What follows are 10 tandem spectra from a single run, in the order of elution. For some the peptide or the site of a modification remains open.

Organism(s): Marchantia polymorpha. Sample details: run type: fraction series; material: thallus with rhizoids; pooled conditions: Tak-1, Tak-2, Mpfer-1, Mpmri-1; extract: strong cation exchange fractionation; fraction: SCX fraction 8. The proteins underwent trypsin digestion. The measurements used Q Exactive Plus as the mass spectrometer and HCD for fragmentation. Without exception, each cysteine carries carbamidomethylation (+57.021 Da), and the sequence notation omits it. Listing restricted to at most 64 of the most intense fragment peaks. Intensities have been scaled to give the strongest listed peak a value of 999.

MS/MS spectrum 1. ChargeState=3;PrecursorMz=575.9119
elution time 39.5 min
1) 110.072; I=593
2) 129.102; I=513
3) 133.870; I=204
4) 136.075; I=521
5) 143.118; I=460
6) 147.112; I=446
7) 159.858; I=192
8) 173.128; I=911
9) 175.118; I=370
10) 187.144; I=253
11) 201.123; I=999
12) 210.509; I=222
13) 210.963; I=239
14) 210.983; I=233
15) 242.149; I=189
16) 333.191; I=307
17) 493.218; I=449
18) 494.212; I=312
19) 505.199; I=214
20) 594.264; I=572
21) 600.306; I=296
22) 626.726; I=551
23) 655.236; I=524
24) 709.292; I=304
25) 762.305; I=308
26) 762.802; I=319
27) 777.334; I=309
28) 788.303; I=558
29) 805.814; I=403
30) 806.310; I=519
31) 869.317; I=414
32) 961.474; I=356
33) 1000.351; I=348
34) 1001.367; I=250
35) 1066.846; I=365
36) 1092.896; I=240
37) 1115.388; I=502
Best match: LSTIGHDMCDTCSAR via the M+2 peak (confident, 99%)
Explained intensity: 57% | Backbone bonds with an ion: 12 of 14
Identified fragments: 110.072 is H immonium | 173.128 is a2 | 175.118 is y1 | 201.123 is b2 | 333.191 is y3 | 493.218 is y4 | 594.264 is y5 | 626.726 is y10(2+) | 655.236 is y11(2+) | 709.292 is y6 | 762.305 is y13(2+) | 762.802 is y13(2+) 13C | 805.814 is y14(2+) | 806.310 is y14(2+) 13C | 869.317 is y7 | 1000.351 is y8 | 1115.388 is y9

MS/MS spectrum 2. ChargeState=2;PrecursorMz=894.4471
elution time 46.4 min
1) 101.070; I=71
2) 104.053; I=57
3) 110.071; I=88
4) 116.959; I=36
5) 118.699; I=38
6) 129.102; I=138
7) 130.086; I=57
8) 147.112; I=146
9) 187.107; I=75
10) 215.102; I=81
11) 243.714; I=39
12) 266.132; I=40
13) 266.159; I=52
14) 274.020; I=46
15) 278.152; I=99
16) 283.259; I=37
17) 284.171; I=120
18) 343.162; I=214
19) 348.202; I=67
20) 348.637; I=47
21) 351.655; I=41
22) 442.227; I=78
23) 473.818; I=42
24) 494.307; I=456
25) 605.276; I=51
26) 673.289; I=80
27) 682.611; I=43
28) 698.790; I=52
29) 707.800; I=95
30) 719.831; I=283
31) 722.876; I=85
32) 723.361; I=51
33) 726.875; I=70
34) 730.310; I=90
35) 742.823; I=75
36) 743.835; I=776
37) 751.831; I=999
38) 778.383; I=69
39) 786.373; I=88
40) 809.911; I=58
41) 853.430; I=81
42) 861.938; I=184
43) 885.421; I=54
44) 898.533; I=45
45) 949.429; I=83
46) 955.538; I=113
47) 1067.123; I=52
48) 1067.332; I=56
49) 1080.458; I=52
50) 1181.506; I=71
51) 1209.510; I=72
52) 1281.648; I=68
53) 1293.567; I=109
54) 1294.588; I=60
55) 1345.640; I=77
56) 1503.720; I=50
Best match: DVQVM(+15.99)NEGPGHIPLHK via the M+1 peak (probable, 95%)
Explained intensity: 33% | Backbone bonds with an ion: 8 of 15
Identified fragments: 101.070 is Q immonium | 104.053 is M immonium | 110.071 is H immonium | 129.102 is y1-H2O | 130.086 is y1-NH3 | 147.112 is y1 | 187.107 is a2 | 215.102 is b2 | 266.159 is y2-H2O | 284.171 is y2 | 343.162 is b3 | 348.202 is int HIP | 442.227 is b4 | 494.307 is y4 | 722.876 is y13(2+) | 778.383 is y14-NH3(2+) | 885.421 is precursor-NH3(2+) | 898.533 is y8 | 955.538 is y9 | 1503.720 is b14

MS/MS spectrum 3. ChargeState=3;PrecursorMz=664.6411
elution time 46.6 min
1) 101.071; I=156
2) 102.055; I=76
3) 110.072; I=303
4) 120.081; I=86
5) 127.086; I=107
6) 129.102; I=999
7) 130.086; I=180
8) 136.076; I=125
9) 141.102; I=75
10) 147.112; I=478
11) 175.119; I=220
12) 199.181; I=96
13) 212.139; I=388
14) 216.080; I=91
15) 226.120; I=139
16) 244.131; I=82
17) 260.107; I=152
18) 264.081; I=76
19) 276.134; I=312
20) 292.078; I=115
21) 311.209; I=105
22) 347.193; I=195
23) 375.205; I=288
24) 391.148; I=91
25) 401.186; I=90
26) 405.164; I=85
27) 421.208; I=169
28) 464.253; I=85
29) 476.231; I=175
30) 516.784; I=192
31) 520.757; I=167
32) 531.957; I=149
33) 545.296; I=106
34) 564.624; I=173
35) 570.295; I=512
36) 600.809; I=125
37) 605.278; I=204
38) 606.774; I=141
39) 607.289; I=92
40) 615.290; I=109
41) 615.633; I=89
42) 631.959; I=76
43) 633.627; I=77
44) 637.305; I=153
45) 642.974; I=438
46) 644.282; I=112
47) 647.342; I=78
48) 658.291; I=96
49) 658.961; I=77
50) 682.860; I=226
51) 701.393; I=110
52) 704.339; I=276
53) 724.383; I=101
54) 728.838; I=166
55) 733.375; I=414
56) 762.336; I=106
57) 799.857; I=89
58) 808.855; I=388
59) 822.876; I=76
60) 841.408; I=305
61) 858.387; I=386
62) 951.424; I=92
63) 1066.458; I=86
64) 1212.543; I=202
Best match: M(+15.99)KVCMLGDAQHVEEAEK via the M+1 peak (confident, 99%)
Explained intensity: 66% | Backbone bonds with an ion: 13 of 16
Identified fragments: 101.071 is Q immonium | 102.055 is E immonium | 110.072 is H immonium | 129.102 is y1-H2O | 130.086 is y1-NH3 | 147.112 is y1 | 212.139 is b2-CH4SO | 260.107 is int VC | 264.081 is int CM-CO | 276.134 is b2 | 292.078 is int CM | 311.209 is b3-CH4SO | 347.193 is y3 | 375.205 is b3 | 391.148 is int VCM | 405.164 is int CML | 421.208 is y7(2+) | 476.231 is y4 | 520.757 is y9(2+) | 605.278 is y5 | 606.774 is y11(2+) | 615.290 is y16(3+) | 642.974 is precursor-CH4SO(3+) | 644.282 is b11(2+) | 658.291 is precursor-H2O(3+) | 704.339 is y6 | 728.838 is y13(2+) | 762.336 is b6-NH3 | 799.857 is y14-H2O(2+) | 808.855 is y14(2+) | 822.876 is b14(2+) | 841.408 is y7 | 858.387 is b15(2+) | 951.424 is b8 | 1212.543 is y11

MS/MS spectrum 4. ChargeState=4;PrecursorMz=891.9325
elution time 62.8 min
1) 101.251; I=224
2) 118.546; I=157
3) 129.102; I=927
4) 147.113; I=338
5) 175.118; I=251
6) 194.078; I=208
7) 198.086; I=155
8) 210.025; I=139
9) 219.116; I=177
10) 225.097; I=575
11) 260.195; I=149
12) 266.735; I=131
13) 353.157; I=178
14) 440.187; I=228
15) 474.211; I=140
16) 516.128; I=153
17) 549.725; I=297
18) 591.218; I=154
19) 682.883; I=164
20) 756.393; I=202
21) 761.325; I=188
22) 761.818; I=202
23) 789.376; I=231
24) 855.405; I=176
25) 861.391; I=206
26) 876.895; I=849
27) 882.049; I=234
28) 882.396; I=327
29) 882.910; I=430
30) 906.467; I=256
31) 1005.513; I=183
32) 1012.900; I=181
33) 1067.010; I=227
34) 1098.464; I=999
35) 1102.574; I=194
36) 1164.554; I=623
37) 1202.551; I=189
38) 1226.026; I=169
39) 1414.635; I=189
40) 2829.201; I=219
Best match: M(+15.99)VEKEPQKSEPIVAASAPTAAGSAVPHDDGDTWR via the M+1 peak (possible, 55%); anything else (possible, 45%)
Identified fragments: 175.118 is y1 | 219.116 is a2 | 549.725 is y9(2+) | 756.393 is b13(2+) | 876.895 is y17(2+) | 906.467 is b17(2+) | 1005.513 is b19(2+) | 1098.464 is y9 | 1202.551 is b10

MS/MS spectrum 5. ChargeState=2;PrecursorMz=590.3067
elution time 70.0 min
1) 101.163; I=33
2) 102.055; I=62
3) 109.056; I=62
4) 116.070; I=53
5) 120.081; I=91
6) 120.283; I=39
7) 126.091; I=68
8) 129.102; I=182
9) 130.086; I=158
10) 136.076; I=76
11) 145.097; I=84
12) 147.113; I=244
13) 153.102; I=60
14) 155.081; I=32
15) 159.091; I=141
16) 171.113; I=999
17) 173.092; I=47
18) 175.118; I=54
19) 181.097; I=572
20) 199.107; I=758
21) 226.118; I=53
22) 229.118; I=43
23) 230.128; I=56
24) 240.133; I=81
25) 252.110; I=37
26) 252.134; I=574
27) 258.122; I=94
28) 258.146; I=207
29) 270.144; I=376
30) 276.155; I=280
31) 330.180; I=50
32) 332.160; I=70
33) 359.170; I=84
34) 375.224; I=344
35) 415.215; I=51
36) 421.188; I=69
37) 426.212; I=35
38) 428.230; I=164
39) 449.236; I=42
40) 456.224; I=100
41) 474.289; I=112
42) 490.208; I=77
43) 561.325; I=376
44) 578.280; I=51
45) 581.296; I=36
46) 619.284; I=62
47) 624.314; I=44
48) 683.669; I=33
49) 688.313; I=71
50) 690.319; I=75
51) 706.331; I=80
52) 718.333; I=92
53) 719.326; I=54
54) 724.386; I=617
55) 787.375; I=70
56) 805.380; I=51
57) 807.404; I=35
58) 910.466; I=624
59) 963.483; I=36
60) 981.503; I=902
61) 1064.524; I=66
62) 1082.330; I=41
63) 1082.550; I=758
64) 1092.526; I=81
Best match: PTAWYSVVEK (confident, 99%)
Explained intensity: 86% | Backbone bonds with an ion: 9 of 9
Identified fragments: 102.055 is E immonium | 129.102 is y1-H2O | 130.086 is y1-NH3 | 136.076 is Y immonium | 145.097 is int TA-CO | 147.113 is y1 | 155.081 is int TA-H2O | 159.091 is W immonium | 171.113 is a2 | 173.092 is int TA | 181.097 is b2-H2O | 199.107 is b2 | 229.118 is int VE | 230.128 is int AW-CO | 252.134 is b3-H2O | 258.122 is int AW | 258.146 is y2-H2O | 270.144 is b3 | 276.155 is y2 | 359.170 is int TAW | 375.224 is y3 | 415.215 is int SVVE | 421.188 is int AWY | 428.230 is a4 | 449.236 is int YSVV | 456.224 is b4 | 474.289 is y4 | 561.325 is y5 | 581.296 is precursor-H2O(2+) | 619.284 is b5 | 688.313 is b6-H2O | 724.386 is y6 | 787.375 is b7-H2O | 805.380 is b7 | 910.466 is y7 | 963.483 is y8-H2O | 981.503 is y8 | 1082.550 is y9

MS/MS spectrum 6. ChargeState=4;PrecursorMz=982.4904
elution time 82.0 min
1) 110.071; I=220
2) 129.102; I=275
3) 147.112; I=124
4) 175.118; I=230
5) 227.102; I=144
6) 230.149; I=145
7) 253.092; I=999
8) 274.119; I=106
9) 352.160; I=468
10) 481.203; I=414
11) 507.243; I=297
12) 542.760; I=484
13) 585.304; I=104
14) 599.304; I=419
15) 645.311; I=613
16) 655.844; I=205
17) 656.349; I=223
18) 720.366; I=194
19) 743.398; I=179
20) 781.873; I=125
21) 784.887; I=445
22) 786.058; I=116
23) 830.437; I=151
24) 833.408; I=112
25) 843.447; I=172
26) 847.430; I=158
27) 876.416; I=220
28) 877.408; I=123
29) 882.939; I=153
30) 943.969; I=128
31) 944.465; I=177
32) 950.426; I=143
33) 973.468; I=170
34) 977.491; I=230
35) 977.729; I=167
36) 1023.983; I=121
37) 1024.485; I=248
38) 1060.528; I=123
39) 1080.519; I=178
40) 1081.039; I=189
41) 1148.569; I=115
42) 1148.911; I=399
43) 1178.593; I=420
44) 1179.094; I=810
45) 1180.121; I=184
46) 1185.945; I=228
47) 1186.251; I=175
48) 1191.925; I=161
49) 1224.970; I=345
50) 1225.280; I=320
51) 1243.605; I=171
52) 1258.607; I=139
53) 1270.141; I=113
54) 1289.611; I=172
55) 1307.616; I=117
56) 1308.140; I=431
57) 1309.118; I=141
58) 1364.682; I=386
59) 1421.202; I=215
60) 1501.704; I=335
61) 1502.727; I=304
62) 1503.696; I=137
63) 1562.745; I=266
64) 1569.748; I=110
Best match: DHVEPQGIHALIEEPVLCGVTKPDQTTESPISAAER via the M+3 peak (probable, 95%)
Explained intensity: 64% | Backbone bonds with an ion: 20 of 35
Identified fragments: 110.071 is H immonium | 175.118 is y1 | 227.102 is int EP | 230.149 is int TK | 253.092 is b2 | 274.119 is int LC | 352.160 is b3 | 481.203 is b4 | 507.243 is b9(2+) | 542.760 is b10(2+) | 599.304 is b11(2+) | 645.311 is y12(2+) | 655.844 is b12(2+) | 656.349 is b12(2+) 13C | 720.366 is b13(2+) | 743.398 is y7 | 784.887 is b14(2+) | 786.058 is y22(3+) | 830.437 is y8 | 833.408 is b15(2+) | 876.416 is b8 | 882.939 is b16(2+) | 943.969 is y18(2+) | 944.465 is y18(2+) 13C | 977.491 is precursor-NH3(4+) | 1023.983 is y19(2+) | 1024.485 is y19(2+) 13C | 1060.528 is y10 | 1080.519 is y20(2+) | 1148.569 is y32(3+) | 1148.911 is y32(3+) 13C | 1178.593 is y22(2+) | 1179.094 is y22(2+) 13C | 1289.611 is y12 | 1307.616 is y24(2+) | 1501.704 is y14

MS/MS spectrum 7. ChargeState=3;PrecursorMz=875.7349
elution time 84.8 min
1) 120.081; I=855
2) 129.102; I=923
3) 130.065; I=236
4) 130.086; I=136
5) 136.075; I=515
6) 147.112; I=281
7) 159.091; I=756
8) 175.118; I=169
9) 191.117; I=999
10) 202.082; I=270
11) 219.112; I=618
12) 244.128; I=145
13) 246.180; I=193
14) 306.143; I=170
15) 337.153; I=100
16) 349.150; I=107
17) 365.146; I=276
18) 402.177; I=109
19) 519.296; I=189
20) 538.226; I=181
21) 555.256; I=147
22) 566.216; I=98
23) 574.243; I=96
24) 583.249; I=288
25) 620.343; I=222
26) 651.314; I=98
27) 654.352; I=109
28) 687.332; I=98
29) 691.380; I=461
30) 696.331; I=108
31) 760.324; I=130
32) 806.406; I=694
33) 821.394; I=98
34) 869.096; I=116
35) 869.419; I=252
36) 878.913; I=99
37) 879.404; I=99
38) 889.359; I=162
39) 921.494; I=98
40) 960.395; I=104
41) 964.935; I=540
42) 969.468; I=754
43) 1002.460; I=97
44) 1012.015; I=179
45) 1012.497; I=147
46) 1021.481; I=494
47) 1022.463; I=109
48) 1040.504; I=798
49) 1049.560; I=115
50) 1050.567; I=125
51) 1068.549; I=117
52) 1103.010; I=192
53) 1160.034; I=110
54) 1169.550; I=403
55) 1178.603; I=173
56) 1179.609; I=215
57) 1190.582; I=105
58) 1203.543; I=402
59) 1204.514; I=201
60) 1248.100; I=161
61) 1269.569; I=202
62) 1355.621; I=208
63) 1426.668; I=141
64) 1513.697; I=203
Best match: AFSNYLGDDKSAWEAYDATCLVK via the M+1 peak (confident, 99%)
Explained intensity: 77% | Backbone bonds with an ion: 19 of 22
Identified fragments: 120.081 is F immonium | 129.102 is y1-H2O | 130.086 is y1-NH3 | 136.075 is Y immonium | 147.112 is y1 | 159.091 is W immonium | 191.117 is a2 | 202.082 is int SN | 219.112 is b2 | 244.128 is int DK | 246.180 is y2 | 306.143 is b3 | 349.150 is int FSN | 365.146 is int SNY | 402.177 is b4-H2O | 519.296 is y4 | 555.256 is a5 | 583.249 is b5 | 620.343 is y5 | 691.380 is y6 | 696.331 is b6 | 806.406 is y7 | 821.394 is y14(2+) | 878.913 is y15(2+) | 964.935 is y17(2+) | 969.468 is y8 | 1021.481 is y18(2+) | 1040.504 is y9 | 1103.010 is y19(2+) | 1160.034 is y20(2+) | 1169.550 is y10 | 1203.543 is y21(2+) | 1269.569 is b12 | 1355.621 is y11 | 1426.668 is y12 | 1513.697 is y13

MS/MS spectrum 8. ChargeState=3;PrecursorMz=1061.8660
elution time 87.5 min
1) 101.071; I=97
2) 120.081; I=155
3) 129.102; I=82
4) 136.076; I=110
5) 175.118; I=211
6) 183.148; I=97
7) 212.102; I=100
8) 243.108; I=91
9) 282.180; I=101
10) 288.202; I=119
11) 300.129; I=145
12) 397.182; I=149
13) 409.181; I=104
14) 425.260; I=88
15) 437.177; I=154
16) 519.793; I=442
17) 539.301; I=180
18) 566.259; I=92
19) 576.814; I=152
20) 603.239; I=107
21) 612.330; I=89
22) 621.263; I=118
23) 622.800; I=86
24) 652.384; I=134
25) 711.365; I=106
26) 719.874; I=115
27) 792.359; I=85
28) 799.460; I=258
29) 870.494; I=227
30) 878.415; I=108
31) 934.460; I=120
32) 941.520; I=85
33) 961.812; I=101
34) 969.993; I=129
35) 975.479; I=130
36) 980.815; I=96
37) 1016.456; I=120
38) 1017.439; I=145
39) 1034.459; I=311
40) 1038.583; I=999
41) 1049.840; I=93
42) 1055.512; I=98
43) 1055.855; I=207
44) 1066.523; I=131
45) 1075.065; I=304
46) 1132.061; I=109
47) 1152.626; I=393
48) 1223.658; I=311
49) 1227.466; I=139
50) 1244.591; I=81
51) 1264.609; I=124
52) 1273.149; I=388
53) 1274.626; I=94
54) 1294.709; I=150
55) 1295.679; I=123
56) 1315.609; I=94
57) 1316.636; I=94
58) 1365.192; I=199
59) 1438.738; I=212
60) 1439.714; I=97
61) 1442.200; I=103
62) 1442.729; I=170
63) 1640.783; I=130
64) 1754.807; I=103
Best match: QNGPGPSPNANPLALNSDGSAANPAAFLNHLR via the M+1 peak (confident, 99%)
Explained intensity: 77% | Backbone bonds with an ion: 23 of 31
Identified fragments: 101.071 is a1 | 120.081 is F immonium | 175.118 is y1 | 212.102 is int PN | 243.108 is b2 | 282.180 is int PLA | 288.202 is y2 | 300.129 is b3 | 397.182 is b4 | 425.260 is y3 | 437.177 is b5-NH3 | 519.793 is y9(2+) | 539.301 is y4 | 576.814 is y10(2+) | 612.330 is y11(2+) | 621.263 is b7-NH3 | 652.384 is y5 | 711.365 is y14-NH3(2+) | 719.874 is y14(2+) | 799.460 is y6 | 870.494 is y7 | 934.460 is y18(2+) | 941.520 is y8 | 961.812 is y29(3+) | 969.993 is y19(2+) | 1016.456 is b11-H2O | 1017.439 is b11-NH3 | 1034.459 is b11 | 1038.583 is y9 | 1055.512 is precursor-H2O(3+) | 1055.855 is precursor-NH3(3+) | 1075.065 is y21(2+) | 1132.061 is y22(2+) | 1152.626 is y10 | 1223.658 is y11 | 1244.591 is b13 | 1273.149 is y25(2+) | 1294.709 is y12 | 1365.192 is y27(2+) | 1438.738 is y14 | 1442.200 is y29(2+) | 1640.783 is y16

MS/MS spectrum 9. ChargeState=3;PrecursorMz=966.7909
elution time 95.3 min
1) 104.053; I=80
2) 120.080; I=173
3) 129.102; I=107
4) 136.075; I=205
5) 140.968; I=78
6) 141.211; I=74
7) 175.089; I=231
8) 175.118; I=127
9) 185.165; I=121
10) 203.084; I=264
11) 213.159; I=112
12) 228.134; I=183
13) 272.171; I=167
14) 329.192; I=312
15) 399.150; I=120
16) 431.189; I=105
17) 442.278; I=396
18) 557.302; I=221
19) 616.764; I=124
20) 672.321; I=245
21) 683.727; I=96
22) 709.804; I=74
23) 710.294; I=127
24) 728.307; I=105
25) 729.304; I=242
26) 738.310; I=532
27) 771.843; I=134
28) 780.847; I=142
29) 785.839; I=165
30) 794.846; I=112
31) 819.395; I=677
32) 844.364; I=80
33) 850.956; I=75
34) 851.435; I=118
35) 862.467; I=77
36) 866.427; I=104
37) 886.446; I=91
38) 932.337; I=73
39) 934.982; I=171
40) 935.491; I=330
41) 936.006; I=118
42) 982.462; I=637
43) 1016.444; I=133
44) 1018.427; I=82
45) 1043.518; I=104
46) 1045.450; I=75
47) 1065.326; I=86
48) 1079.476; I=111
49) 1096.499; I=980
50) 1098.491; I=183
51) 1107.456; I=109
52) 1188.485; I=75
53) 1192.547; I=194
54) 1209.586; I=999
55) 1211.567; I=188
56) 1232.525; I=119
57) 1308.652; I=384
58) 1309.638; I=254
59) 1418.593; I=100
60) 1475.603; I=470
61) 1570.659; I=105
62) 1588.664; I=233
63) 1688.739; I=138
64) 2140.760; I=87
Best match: AMLDISHTM(+15.99)TDADGLVLNYFDDLGPR via the M+2 peak (probable, 90%); AMLDISH(+15.99)TMTDADGLVLNYFDDLGPR via the M+2 peak (unlikely, 10%)
These differ only in where the modification sits.
Explained intensity: 70% | Backbone bonds with an ion: 17 of 25
Identified fragments for the first candidate: 104.053 is M immonium | 120.080 is F immonium | 136.075 is Y immonium | 175.089 is a2 | 175.118 is y1 | 185.165 is int LV-CO | 203.084 is b2 | 213.159 is int LV | 228.134 is int LN | 272.171 is y2 | 329.192 is y3 | 431.189 is b4 | 442.278 is y4 | 557.302 is y5 | 616.764 is b11(2+) | 672.321 is y6 | 709.804 is b13(2+) | 729.304 is b14-H2O(2+) | 738.310 is b14(2+) | 785.839 is b15-H2O(2+) | 794.846 is b15(2+) | 819.395 is y7 | 982.462 is y8 | 1016.444 is b9 | 1079.476 is y9-NH3 | 1096.499 is y9 | 1192.547 is y10-NH3 | 1209.586 is y10 | 1232.525 is b11 | 1308.652 is y11 | 1418.593 is b13 | 1475.603 is b14 | 1570.659 is b15-H2O

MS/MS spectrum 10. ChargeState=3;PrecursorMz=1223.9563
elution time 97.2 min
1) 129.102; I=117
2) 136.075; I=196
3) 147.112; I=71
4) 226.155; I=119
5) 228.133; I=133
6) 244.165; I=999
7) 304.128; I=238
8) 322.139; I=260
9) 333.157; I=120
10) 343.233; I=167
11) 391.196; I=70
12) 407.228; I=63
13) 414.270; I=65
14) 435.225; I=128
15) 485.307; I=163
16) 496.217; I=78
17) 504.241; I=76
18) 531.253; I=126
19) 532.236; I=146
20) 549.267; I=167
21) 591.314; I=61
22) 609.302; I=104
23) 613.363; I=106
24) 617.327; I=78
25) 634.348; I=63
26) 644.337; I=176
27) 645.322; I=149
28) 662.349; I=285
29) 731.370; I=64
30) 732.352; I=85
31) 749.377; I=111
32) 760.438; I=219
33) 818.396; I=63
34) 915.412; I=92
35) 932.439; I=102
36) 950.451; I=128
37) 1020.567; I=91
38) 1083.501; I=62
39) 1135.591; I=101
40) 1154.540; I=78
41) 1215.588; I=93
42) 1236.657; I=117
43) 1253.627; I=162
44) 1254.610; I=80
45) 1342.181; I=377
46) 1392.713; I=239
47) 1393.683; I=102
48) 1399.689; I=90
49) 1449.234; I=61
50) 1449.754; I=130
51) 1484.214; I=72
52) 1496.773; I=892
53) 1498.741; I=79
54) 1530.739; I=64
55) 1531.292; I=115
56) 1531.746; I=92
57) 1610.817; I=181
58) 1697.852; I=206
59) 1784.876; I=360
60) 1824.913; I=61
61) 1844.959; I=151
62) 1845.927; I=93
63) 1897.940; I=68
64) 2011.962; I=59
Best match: GFQYLYLTPEDYQLISTSVVSHEIQLPSGEVR via the M+1 peak (likely, 80%); anything else (unlikely, 20%)
Identified fragments: 136.075 is Y immonium | 333.157 is b3 | 496.217 is b4 | 609.302 is b5 | 644.337 is y6 | 1342.181 is y24(2+) | 1392.713 is b24(2+) | 1449.234 is y26(2+) | 1824.913 is y17